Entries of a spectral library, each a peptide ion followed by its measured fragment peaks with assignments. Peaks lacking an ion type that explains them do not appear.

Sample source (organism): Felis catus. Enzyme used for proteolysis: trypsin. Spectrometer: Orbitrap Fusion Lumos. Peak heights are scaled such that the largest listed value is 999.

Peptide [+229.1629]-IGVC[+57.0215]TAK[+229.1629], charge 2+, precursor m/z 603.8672
230.170	999	cleaved tag
315.259	166	a1+
343.254	200	b1+
376.276	348	y1+
400.276	110	b2+
447.312	73	y2+
499.344	96	b3+
548.360	94	y3+
659.372	89	b4+
708.390	215	y4+
831.459	125	b6+
864.481	448	y6+
ID confidence: almost certain

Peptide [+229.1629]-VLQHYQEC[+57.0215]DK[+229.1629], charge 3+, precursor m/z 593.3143
110.071	694	H immonium
136.076	306	Y immonium
230.170	359	cleaved tag
292.130	64	YQ internal
329.239	134	b1+
354.224	441	b4++
376.276	452	y1+
435.755	95	b5++
442.323	260	b2+
491.303	128	y2+
499.785	134	b6++
564.306	73	b7++
570.381	999	b3+
651.334	278	y3+
707.440	328	b4+
762.362	73	y4-H2O+
780.375	290	y4+
870.501	80	b5+
890.419	89	y5-H2O+
891.407	154	y5-NH3+
908.432	221	y5+
1071.498	105	y6+
ID confidence: almost certain

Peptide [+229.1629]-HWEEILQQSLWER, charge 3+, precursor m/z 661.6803
101.070	75	Q immonium
159.091	196	W immonium
175.118	177	y1+
230.169	196	cleaved tag
277.157	101	b2++
316.128	80	WE internal
341.678	368	b3++
367.229	403	b1+
397.195	68	b4-H2O++
406.200	930	b4++
462.742	251	b5++
464.735	72	y7-H2O++
473.213	69	y3-NH3+
490.240	178	y3+
553.305	187	b2+
603.324	113	y4+
682.351	289	b3+
690.356	422	y5+
783.398	143	a4+
800.405	72	y6-H2O+
801.389	155	y6-NH3+
811.393	999	b4+
818.415	437	y6+
896.484	86	a5+
924.477	411	b5+
928.462	83	y7-H2O+
929.448	230	y7-NH3+
946.473	507	y7+
1037.561	164	b6+
1059.557	279	y8+
ID confidence: almost certain

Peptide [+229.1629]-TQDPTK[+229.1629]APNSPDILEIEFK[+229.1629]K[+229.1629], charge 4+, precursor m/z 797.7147
230.169	406	cleaved tag
331.217	65	b1+
376.275	187	y1+
440.804	124	y3++
459.276	88	b2+
561.866	117	y5++
565.334	266	b6++
574.302	792	b3+
600.853	310	b7++
627.402	109	PTK[+229.1629]A internal
682.930	80	y7++
706.401	125	b9++
739.471	157	y8++
749.916	83	b10++
793.212	165	precursor-H2O++++
793.462	183	precursor-NH3++++
845.512	304	y10++
855.957	412	b12++
872.185	999	y17+++
880.599	113	y3+
889.028	116	y11++
912.498	165	b13++
994.575	305	y13++
1009.640	118	y4+
1033.559	112	b15++
1251.769	78	y6+
ID confidence: almost certain

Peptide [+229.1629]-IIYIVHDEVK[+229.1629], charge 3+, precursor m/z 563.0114
110.071	682	H immonium
136.076	177	Y immonium
230.170	404	cleaved tag
253.093	154	HD internal
343.254	162	b1+
376.276	607	y1+
428.740	594	y5++
456.339	343	b2+
475.344	308	y2+
484.808	112	b6++
542.326	298	b7++
586.376	136	y3-H2O+
604.387	423	y3+
606.845	142	b8++
619.402	999	b3+
704.491	129	a4+
719.414	866	y4+
732.486	998	b4+
831.555	645	b5+
856.473	284	y5+
ID confidence: almost certain

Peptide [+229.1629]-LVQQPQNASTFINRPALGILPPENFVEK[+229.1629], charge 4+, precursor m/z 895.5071
226.118	72	QP internal
227.102	69	PE internal
230.170	198	cleaved tag
324.155	75	PPE internal
341.145	91	PEN internal
343.254	220	b1+
376.275	280	y1+
438.198	90	PPEN internal
442.322	174	b2+
505.318	381	y2+
546.300	125	y7++
570.380	268	b3+
585.265	99	PPENF internal
586.315	63	y8-NH3++
594.826	999	y8++
604.385	304	y3+
670.444	96	a4+
698.438	521	b4+
751.452	145	y4+
865.495	186	y5+
994.537	76	y6+
1083.102	417	b18++
1083.603	705	b18++ isotope
1091.589	300	y7+
1139.645	382	b19++
1140.146	728	b19++ isotope
1188.644	350	y8+
1196.184	238	b20++
1196.687	649	b20++ isotope
ID confidence: almost certain